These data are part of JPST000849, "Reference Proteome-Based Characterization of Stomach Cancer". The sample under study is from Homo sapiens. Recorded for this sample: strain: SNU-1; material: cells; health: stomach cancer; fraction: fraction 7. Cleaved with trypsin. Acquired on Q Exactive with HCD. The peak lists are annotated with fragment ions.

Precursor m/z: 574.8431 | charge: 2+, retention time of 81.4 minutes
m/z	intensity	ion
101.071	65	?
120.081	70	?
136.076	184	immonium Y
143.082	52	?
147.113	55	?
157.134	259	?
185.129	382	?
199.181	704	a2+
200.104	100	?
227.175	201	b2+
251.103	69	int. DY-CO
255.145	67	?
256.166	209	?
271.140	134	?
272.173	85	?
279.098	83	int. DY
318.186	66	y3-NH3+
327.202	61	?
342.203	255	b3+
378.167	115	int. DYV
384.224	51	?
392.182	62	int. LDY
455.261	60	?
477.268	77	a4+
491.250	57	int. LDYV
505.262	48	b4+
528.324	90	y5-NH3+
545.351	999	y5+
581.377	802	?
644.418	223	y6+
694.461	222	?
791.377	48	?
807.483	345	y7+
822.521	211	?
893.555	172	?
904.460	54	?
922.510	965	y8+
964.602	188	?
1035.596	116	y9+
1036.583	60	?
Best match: LLDYVPIGPR(+6.02) [0.99]
Modified residues: a heavy SILAC label on R10 | Elemental formula: C48[13C]6H87N13O14 | Calculated mass: 1147.6697 Da | Share of listed intensity explained: 58% | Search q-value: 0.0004 | Protein: Vesicle-fusing ATPase (NSF, P46459) | Species: Homo sapiens